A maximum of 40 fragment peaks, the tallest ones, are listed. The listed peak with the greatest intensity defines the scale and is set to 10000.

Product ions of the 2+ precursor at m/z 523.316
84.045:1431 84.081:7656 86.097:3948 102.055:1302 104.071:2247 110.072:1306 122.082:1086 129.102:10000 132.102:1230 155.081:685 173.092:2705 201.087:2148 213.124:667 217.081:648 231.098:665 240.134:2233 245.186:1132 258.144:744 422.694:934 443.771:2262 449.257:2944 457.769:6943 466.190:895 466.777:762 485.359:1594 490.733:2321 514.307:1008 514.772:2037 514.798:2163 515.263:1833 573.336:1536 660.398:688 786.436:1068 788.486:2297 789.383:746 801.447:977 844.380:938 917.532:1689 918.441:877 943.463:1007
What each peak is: 84.045: Imm-E-H2O, 84.081: Imm-K-NH3, 86.097: Imm-L/I, 102.055: Imm-E, 132.102: y1, 240.134: b2-H2O, 245.186: y2, 258.144: b2, 449.257: b8-NH3++, 457.769: b8++, 514.307: precursor-H2O++, 660.398: y6, 788.486: y7, 801.447: b7, 917.532: y8
Ranked matches:
* KEKSKEALL (secure, 99%)
Backbone bonds with an ion: 5 of 8
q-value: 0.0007
Protein: Protein FAM161A (FAM161A, Q3B820)
Neutral mass: 1044.617 Da
Residues the ladder does not order: S4-A7

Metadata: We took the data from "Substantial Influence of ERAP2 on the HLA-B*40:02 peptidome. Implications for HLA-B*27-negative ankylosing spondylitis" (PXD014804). The sample was prepared from Homo sapiens. The peptides under study were measured in the absence of a protease digestion step. The spectra come from Q Exactive, and fragmentation was by HCD.